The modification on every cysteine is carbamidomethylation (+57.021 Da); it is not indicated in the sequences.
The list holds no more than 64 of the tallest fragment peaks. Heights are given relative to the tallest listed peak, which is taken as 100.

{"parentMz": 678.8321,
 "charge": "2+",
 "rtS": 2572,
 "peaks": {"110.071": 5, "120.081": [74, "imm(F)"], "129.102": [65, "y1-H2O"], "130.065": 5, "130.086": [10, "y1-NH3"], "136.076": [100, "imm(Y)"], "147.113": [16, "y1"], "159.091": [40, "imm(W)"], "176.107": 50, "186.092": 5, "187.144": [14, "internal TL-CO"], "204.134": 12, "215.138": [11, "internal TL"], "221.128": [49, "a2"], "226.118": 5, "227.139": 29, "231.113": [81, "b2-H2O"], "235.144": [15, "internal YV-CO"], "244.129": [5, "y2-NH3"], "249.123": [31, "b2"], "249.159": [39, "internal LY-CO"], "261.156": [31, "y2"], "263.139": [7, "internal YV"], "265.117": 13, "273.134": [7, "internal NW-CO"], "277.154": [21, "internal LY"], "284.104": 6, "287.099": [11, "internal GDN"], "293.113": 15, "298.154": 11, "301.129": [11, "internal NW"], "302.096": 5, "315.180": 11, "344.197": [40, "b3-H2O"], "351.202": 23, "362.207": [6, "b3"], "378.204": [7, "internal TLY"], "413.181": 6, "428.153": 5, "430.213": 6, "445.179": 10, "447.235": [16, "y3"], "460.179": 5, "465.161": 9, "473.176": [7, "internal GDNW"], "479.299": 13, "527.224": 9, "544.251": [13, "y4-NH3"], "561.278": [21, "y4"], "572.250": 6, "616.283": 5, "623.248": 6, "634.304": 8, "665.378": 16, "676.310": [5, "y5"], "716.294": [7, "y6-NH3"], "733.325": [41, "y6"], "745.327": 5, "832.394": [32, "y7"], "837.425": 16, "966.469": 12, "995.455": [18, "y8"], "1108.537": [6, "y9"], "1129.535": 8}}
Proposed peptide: FTLYVGDNWNK, 99%
Intensity explained: 72% | Bond coverage: 9 of 10 | Neutral mass: 1355.650 Da | Order not shown by the fragments: F1-T2

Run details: Experimental condition: run type: standard. Fragmentation was done with HCD. Origin: chemical peptide synthesis.